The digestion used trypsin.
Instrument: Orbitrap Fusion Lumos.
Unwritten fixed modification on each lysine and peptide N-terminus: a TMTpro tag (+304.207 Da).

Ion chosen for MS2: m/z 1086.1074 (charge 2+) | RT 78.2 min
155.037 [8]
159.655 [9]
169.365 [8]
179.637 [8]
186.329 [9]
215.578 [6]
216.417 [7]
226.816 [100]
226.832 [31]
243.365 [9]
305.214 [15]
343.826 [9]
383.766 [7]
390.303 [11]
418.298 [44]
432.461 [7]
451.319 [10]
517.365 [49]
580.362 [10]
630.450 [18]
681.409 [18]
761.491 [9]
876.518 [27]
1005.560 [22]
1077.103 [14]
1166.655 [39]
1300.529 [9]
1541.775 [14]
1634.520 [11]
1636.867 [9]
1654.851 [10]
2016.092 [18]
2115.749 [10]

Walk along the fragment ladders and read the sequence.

Since the precursor at m/z 1086.1074 has charge 2+, its neutral mass is 2170.200 Da.

y ladder, starting at 19.018 for water plus a proton, read from the C-terminus:
y1 451.319: +432.301 = K(+304.21)
y2 580.362: +129.043 = E
y3 681.409: +101.047 = T
y? 1166.655: +485.246 = an unresolved gap
y? 1541.775: +375.120 = an unresolved gap
y? 1654.851: +113.076 = L/I
What remains between the final y ion and the whole peptide (MH+)? 516.36 = perhaps L/I + V, after taking off the terminal +304.21 (order unknown)

Stepping through the b ions from the N-terminus, beginning from a proton (1.007):
b1 418.298: +417.291 = L/I with the terminal +304.21
b2 517.365: +99.067 = V
b3 630.450: +113.085 = L/I
b4 761.491: +131.041 = M
b5 876.518: +115.027 = D
b6 1005.560: +129.042 = E

Combined: LVLMDE{485.246}TEK. These steps give only the mass of each gap. I and L are not distinguished.

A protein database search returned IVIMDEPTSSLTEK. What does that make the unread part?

- PTSSL: calculated 485.249, observed 485.246
The whole peptide comes to 2170.205 Da, against 2170.200 measured.

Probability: 0.99
Interpreted peaks: intact tag at 305.214; a1 at 390.303; b1 at 418.298; y1 at 451.319; b2 at 517.365; y2 at 580.362; b3 at 630.450; y3 at 681.409; b4 at 761.491; b5 at 876.518; b6 at 1005.560; p-18(2+) at 1077.103; y8 at 1166.655; y11 at 1541.775; y12 at 1654.851